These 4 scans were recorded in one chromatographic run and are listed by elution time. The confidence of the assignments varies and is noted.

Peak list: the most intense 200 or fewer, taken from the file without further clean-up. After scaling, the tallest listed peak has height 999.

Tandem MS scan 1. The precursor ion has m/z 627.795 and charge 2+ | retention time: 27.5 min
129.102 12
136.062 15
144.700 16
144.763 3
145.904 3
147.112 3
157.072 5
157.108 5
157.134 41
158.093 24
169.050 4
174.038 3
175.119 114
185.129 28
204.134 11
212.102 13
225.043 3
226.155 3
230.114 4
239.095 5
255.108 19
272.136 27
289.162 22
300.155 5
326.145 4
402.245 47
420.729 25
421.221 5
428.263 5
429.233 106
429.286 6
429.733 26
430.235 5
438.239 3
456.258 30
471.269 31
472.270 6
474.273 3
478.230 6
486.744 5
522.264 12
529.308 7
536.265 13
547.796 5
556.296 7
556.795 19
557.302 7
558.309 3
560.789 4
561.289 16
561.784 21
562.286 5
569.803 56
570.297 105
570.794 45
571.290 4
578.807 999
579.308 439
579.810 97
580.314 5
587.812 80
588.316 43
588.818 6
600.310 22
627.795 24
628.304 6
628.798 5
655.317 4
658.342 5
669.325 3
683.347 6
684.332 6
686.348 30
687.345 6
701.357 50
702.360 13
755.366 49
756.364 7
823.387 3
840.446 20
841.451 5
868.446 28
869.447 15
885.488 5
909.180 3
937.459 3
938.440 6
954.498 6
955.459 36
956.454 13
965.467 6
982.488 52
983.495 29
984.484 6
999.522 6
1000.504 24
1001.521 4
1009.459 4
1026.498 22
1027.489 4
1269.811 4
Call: LADRTES(ph)LNR (secure, 99%)
Peak annotations: y1 +R (175.119) | y2 +N (289.162) | y3 +L (402.245) | b2 +LA (185.129) | b3 +D (300.155) | b4 +R (456.258) | b6 +TE (686.348) | y1-H2O (157.108) | y1-NH3 (158.093) | y2-NH3 (272.136) | y4-H3PO4 (471.269) | y5-H3PO4 (600.310) | y6-H3PO4 (701.357) | y7-H3PO4 2+ (429.233) | y8-H3PO4 2+ (486.744) | y9-H3PO4 2+ (522.264) | b6-NH3 (669.325) | b7-H3PO4 (755.366) | b8-H3PO4 (868.446) | b9-H3PO4 (982.488) | a2 (157.134) | a4 (428.263) | parent-H3PO4 2+ (578.807) | parent 2+ (627.795) | y7-H3PO4 2+ isotope (429.733) | y7-H3PO4 2+ 2nd isotope (430.235) | y4-H3PO4 isotope (472.270) | parent-H3PO4 2+ isotope (579.308) | parent-H3PO4 2+ 2nd isotope (579.810) | parent-H3PO4 2+ 3rd isotope (580.314) | b6 isotope (687.345) | y6-H3PO4 isotope (702.360) | b7-H3PO4 isotope (756.364) | b8-H3PO4 isotope (869.447) | b9-H3PO4 isotope (983.495)

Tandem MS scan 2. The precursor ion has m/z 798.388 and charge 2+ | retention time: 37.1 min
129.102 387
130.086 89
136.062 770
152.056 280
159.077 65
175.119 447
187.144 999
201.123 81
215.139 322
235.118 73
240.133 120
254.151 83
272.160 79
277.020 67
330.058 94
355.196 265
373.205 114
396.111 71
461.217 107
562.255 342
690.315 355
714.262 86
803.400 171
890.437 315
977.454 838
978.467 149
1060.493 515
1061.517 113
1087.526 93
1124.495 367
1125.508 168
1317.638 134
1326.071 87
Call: TLGTVM(ox)SSIQTGNDR (secure, 99%)
Peak annotations: y1 +R (175.119) | y4 +GND (461.217) | y5 +T (562.255) | y6 +Q (690.315) | y7 +I (803.400) | y8 +S (890.437) | y9 +S (977.454) | y10 +M(ox) (1124.495) | b2 +TL (215.139) | b3 +G (272.160) | b4 +T (373.205) | y10-CH4SO (1060.493) | y13-CH4SO (1317.638) | b3-H2O (254.151) | b4-H2O (355.196) | a2 (187.144) | int GT (159.077) | int TV (201.123) | y10 isotope (1125.508)

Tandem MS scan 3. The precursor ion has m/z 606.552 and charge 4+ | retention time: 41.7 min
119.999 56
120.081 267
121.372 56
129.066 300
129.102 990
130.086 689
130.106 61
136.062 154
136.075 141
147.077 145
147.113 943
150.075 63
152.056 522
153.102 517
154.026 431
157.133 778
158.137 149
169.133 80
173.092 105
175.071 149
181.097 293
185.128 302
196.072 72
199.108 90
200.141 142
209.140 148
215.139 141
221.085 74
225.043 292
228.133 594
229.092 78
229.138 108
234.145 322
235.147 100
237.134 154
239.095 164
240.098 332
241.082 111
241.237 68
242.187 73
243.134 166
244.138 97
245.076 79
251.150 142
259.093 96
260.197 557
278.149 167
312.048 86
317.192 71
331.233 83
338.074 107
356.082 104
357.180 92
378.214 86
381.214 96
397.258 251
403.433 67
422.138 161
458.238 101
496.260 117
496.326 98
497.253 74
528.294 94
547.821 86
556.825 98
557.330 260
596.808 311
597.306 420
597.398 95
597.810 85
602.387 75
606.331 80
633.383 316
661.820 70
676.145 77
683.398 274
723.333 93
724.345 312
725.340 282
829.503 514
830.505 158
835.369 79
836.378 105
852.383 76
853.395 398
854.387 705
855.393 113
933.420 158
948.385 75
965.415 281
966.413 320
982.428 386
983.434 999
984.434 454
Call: SST(ph)PPLHVHVDENTPVHVHIK (favoured, 65%); SSTPPLHVHVDENT(ph)PVHVHIK (outside chance, 20%); anything else (outside chance, 15%)
The peaks do not settle the modification site.
Peak annotations (first sequence): y1 +K (147.113) | y2 +I (260.197) | y3 +H (397.258) | y4 +V (496.326) | y5 +H (633.383) | y5 2+ (317.192) | y7 +PV (829.503) | b2 +SS (175.071) | b3 +T(ph) (356.082) | y1-H2O (129.102) | y1-NH3 (130.086) | y2-H2O (242.187) | b3-H2O (338.074) | a2 (147.077) | int PLHVHV (683.398) | y1-H2O isotope (130.106) | y7 isotope (830.505)

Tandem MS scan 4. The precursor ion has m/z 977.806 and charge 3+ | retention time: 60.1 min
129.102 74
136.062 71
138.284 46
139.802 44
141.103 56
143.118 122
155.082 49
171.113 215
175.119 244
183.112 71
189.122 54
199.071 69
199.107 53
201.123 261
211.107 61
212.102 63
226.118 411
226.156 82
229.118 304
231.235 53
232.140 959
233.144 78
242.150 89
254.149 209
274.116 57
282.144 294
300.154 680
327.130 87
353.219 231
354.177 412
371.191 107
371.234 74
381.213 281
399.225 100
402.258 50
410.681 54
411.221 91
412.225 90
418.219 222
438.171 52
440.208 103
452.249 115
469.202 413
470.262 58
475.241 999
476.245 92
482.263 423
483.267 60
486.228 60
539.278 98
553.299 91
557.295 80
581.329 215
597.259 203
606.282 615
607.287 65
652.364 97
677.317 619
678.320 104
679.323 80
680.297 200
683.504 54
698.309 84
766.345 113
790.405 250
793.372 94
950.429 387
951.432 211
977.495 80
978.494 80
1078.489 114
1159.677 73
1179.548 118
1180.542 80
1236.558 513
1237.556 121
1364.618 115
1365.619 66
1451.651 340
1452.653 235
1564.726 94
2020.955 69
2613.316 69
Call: EVAVASLPQQDQTLSQGTQC(cam)LAMGWGR (secure, 99%)
Peak annotations: y1 +R (175.119) | y2 +G (232.140) | y3 +W (418.219) | y4 +G (475.241) | y5 +M (606.282) | y6 +A (677.317) | y7 +L (790.405) | y8 +C(cam) (950.429) | y9 +Q (1078.489) | y10 +T (1179.548) | y11 +G (1236.558) | y12 +Q (1364.618) | y13 +S (1451.651) | y14 +L (1564.726) | b2 +EV (229.118) | b3 +A (300.154) | b4 +V (399.225) | b5 +A (470.262) | b6 +S (557.295) | b2-H2O (211.107) | b3-H2O (282.144) | b4-H2O (381.213) | b5-H2O (452.249) | b6-H2O (539.278) | b7-H2O (652.364) | a2 (201.123) | int VA-CO (143.118) | int VA (171.113) | int PQ (226.118) | int AVA (242.150) | int PQQ (354.177) | int PQQD (469.202) | int PQQDQ (597.259) | int PQQDQT (698.309) | y2 isotope (233.144) | y4 isotope (476.245) | y5 isotope (607.287) | y6 isotope (678.320) | y6 2nd isotope (679.323) | y8 isotope (951.432) | y10 isotope (1180.542) | y11 isotope (1237.556) | y12 isotope (1365.619) | y13 isotope (1452.653)

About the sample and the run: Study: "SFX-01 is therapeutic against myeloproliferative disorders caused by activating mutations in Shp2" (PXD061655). Biological source: Mus musculus. CD11b+ bone marrow cells lysed in 8 M urea with phosphatase inhibitors; 110 µg protein trypsin-digested; desalting and TiO2 phosphopeptide enrichment on AssayMAP Bravo; nanoLC (60 min gradient) on Q Exactive Plus, data-dependent top15. Conditions of this sample: material: CD11b+ myeloid bone marrow cells; genotype: Ptpn11 D61G heterozygous; time: 2 h; medium: serum-free medium; extract: TiO2-enriched phosphopeptides. The digestion used trypsin.